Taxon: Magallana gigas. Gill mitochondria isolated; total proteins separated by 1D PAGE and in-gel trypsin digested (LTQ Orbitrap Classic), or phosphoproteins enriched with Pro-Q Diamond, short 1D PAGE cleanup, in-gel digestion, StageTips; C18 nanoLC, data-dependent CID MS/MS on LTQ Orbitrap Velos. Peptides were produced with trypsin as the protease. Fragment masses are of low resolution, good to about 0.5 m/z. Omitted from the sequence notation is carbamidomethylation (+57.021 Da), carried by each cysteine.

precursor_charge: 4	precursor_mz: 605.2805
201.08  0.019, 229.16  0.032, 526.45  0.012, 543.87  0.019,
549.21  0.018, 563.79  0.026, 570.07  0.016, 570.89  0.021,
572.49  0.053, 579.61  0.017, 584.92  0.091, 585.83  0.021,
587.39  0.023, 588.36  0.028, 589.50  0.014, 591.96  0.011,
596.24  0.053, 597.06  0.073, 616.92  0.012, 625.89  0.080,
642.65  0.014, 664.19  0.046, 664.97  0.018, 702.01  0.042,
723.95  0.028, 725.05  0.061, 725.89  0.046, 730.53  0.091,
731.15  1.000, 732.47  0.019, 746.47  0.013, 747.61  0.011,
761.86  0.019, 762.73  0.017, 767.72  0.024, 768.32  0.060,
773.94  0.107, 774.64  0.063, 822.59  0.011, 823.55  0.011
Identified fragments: 229.16 = b_2, 584.92 = y_11^2+, 587.39 = y_5-NH3, 625.89 = b_11^2+ or y_17^3+, 664.19 = y_18^3+, 702.01 = y_19^3+, 723.95 = y_13^2+, 730.53 = b_7, 731.15 = y_20^3+, 773.94 = y_21^3+, 774.64 = y_7
Top candidate: VESLDGENKYDAGEHGLQEAEK
Confidence: 99%
Alternatives: none
Modified residues: none | Molecular formula: C101H156N28O41 | Precursor error: -2.2 ppm | Explained intensity: 69% | Observed mass: 2417.093 Da